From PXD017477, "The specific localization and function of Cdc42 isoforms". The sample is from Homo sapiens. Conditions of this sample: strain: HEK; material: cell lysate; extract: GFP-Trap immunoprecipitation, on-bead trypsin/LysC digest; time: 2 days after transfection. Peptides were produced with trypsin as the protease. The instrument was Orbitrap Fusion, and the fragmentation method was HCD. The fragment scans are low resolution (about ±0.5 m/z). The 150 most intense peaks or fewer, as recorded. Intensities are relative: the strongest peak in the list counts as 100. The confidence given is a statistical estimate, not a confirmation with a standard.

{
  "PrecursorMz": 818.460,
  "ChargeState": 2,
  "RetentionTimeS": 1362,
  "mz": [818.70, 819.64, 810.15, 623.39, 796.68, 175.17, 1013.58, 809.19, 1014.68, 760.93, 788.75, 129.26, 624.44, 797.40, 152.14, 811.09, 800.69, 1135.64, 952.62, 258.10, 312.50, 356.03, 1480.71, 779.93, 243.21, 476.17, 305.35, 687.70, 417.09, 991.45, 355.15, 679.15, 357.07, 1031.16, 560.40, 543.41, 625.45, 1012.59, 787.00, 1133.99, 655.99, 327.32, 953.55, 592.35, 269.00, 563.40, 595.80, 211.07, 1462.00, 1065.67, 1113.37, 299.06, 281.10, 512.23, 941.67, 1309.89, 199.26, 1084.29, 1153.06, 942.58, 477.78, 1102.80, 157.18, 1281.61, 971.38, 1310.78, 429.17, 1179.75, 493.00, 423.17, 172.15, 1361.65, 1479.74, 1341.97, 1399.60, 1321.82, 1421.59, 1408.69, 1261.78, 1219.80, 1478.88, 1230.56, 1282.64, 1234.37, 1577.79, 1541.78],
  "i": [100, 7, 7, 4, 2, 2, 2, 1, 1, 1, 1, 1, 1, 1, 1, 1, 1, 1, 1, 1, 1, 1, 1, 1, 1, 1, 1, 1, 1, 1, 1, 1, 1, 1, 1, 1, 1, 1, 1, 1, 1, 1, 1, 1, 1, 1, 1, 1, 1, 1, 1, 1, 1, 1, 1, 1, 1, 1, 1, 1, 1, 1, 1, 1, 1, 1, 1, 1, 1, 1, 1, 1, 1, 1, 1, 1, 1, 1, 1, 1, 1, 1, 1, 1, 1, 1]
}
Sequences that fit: {"RAVMLLHTHTITSR": 0.98}
Formula: C70H122N24O19S
Calculated mass: 1634.9039 Da
Taxon: Homo sapiens
Precursor neutral mass: 1634.905 Da
Residues the ladder does not order: M4-L5, H7-T10, I11-S13
Ion assignments:
a1	129.26
y1-H2O	157.18
y1	175.17
b2-NH3	211.07
b3	327.32
y4	476.17
a5	543.41
y5-NH3	560.40
y7-H2O	797.40
y8	952.62
y8 isotope	953.55
y9	1065.67
y11	1309.89
y11 isotope	1310.78
y12	1408.69
y13	1479.74